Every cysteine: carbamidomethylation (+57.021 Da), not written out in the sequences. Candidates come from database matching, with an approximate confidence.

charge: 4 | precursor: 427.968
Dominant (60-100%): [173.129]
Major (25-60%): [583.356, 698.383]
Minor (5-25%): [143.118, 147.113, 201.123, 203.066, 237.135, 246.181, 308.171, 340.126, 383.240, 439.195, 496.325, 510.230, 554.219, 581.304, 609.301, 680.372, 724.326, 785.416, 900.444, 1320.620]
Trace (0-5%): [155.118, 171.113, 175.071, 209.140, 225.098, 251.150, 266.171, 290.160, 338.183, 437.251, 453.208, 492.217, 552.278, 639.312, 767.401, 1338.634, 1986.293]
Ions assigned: y1 +K = 147.113, y2 +V = 246.181, y3 +H = 383.240, y4 +L = 496.325, y5 +S = 583.356, y6 +N[Deamidated] = 698.383, y7 +S = 785.416, y8 +D = 900.444, y12 = 1338.634, b2 +TV = 201.123, y6-H2O = 680.372, y7-H2O = 767.401, y12-H2O = 1320.620, a2 = 173.129, internal-VA-CO = 143.118, internal-VA = 171.113, internal-SD-CO = 175.071, internal-SD = 203.066, internal-VH-CO = 209.140, internal-HS = 225.098, internal-VH = 237.135, internal-LH = 251.150, internal-AVH = 308.171, internal-SLH = 338.183, internal-HSD = 340.126, internal-SLHV = 437.251, internal-VHSD = 439.195, internal-N[Deamidated]SLH = 453.208
Suggested sequence: TVAVHSDVDSN[Deamidated]SLHVK, 99%
Modifications: deamidation on N11; Monoisotopic mass: 1707.8428 Da; Explained intensity: 75%; Cleavages seen: 10 of 15; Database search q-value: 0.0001; Source protein: Propionyl-CoA carboxylase alpha chain, mitochondrial (pcca-1, Q19842); Species: Caenorhabditis elegans; Neutral mass: 1707.843 Da

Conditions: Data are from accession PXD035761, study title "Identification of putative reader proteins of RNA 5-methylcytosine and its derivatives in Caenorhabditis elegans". Species sampled: Caenorhabditis elegans. Sample conditions: material: whole worm lysate, RNA bait pulldown; time: gravid adult; medium: NGM plates with E. coli HB101. Digestion was done with trypsin. The instrument was Q Exactive. Multiply charged fragments may be listed at their singly charged m/z, since the data were charge-deconvoluted.